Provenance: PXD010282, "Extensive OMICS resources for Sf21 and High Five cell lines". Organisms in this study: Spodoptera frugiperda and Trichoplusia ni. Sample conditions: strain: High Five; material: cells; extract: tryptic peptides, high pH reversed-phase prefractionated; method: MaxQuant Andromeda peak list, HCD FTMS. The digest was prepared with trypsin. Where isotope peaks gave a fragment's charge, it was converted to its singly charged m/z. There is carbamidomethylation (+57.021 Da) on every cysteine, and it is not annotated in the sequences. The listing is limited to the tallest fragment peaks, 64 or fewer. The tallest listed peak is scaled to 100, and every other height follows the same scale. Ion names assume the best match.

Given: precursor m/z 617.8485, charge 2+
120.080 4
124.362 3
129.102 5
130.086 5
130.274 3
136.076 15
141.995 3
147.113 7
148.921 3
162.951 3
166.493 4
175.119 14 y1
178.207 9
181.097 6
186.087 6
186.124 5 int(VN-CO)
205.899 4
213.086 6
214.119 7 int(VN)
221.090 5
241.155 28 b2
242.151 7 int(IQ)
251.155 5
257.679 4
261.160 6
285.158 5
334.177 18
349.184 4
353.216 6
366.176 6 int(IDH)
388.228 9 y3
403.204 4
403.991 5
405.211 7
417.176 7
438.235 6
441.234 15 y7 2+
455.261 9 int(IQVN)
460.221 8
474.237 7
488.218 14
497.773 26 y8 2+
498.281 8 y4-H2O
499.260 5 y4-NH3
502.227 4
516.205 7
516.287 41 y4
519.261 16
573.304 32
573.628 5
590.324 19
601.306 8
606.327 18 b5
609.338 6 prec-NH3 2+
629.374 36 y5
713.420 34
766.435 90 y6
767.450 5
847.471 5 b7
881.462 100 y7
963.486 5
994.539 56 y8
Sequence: (fo)-LVIDHIQVNR (high, 85%)
Modified residues: formylation on the N-terminus | Chemical formula: C54H91N17O16 | Theoretical neutral mass: 1233.6830 Da | Precursor error: -0.4 ppm | Cleavages seen: 7 of 9 | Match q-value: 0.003